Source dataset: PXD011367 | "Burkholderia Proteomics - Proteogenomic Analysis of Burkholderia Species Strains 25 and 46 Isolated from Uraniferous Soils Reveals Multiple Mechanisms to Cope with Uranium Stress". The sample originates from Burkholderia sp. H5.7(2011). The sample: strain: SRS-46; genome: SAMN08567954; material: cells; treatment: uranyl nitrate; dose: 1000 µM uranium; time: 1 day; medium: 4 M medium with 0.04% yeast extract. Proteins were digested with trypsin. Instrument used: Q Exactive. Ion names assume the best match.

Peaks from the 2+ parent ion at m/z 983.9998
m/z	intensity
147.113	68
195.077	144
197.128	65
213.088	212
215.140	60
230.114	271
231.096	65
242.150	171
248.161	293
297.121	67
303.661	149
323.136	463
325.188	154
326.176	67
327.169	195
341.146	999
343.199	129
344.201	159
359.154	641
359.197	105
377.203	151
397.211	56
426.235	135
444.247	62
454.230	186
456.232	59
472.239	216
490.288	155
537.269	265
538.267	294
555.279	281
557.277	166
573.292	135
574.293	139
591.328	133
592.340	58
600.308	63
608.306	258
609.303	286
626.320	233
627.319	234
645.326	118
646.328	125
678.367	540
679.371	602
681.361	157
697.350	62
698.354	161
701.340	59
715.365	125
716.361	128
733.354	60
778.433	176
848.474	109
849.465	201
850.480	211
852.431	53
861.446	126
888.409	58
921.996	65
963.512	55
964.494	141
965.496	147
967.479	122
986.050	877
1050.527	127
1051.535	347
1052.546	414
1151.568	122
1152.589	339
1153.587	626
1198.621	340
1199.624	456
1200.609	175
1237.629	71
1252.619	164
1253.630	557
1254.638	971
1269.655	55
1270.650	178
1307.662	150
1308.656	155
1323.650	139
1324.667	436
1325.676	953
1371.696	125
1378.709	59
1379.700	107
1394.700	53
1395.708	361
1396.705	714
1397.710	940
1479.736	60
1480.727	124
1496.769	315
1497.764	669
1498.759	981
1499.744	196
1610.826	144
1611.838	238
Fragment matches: y1 at 147.113 | b2-H2O at 213.088 | b2 at 231.096 | y2 at 248.161 | int. TQL-H2O at 325.188 | b3-H2O at 341.146 | int. TQL at 343.199 | b3 at 359.154 | y3-H2O at 359.197 | y3 at 377.203 | a4 at 444.247 | b4-H2O at 454.230 | b4 at 472.239 | y4 at 490.288 | b5-H2O at 555.279 | b5 at 573.292 | y5 at 591.328 | b6-H2O at 626.320 | y6 at 678.367 | b7-H2O at 697.350 | b7 at 715.365 | y8 at 848.474 | y9 at 963.512 | y10 at 1050.527 | y11 at 1151.568 | y12 at 1252.619 | y13 at 1323.650 | y14 at 1394.700
Candidate peptides:
1. ETQLTAATTSDAVSTLETK (confident)
Chemical formula: C81H139N21O35
Monoisotopic mass: 1965.9742 Da
Mass error: +5.5 ppm
Explained intensity: 23%
Bond coverage: 16 of 18